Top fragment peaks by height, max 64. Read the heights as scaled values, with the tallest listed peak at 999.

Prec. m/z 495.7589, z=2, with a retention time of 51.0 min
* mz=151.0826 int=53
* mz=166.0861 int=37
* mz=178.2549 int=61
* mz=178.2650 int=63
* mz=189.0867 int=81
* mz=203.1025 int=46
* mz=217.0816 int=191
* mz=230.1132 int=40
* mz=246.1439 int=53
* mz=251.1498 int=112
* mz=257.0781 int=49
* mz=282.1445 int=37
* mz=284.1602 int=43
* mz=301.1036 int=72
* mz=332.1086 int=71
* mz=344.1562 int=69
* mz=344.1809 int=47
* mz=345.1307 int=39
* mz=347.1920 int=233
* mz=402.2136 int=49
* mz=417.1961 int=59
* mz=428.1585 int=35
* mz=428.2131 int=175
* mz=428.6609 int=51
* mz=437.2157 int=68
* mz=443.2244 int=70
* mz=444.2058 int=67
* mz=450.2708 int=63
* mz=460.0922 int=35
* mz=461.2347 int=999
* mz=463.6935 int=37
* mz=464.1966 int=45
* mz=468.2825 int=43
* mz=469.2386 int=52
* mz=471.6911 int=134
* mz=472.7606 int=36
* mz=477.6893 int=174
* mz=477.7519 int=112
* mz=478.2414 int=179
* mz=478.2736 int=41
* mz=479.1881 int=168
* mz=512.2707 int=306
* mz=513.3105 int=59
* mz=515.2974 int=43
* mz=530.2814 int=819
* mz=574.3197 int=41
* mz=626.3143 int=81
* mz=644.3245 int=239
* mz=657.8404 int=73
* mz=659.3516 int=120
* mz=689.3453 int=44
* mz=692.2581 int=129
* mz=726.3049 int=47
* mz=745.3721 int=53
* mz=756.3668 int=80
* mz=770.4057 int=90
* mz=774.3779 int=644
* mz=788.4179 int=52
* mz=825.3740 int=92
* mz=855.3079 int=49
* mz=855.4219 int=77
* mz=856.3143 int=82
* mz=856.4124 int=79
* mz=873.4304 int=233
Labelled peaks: 246.14 -> y2 +QV, 347.19 -> y3 +T, 461.23 -> y4 +N, 574.32 -> y5 +I, 689.35 -> y6 +D, 788.42 -> y7 +V, 203.10 -> b2 +TT, 417.20 -> b4 +VD, 530.28 -> b5 +I, 644.32 -> b6 +N, 745.37 -> b7 +T, 873.43 -> b8 +Q, 443.22 -> y4-H2O, 444.21 -> y4-NH3, 770.41 -> y7-H2O, 284.16 -> b3-H2O, 512.27 -> b5-H2O, 626.31 -> b6-H2O, 855.42 -> b8-H2O, 230.11 -> int TQ, 344.16 -> int NTQ
First choice: TTVDINTQV [near certain]
Chemical formula: C41H71N11O17
Error: +0.3 ppm
Bonds covered: 7 of 8
Order not fixed by the main ion series: none
Looks chimeric with: SEDGSLHVF (2+, m/z 495.73): 166.09 -> y1, 217.08 -> b2, 332.11 -> b3, 402.21 -> y3, 515.30 -> y4, 659.35 -> y6, 726.30 -> b7, 774.38 -> y7, 825.37 -> b8

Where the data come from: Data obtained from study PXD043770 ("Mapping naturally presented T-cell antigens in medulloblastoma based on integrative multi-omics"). This one is from Homo sapiens. Recorded for this sample: material: brain tumor tissue; clinical group: medulloblastoma; extract: HLA class I immunoprecipitation (W6/32). Protease: none. Setup: Orbitrap Fusion Lumos, CID.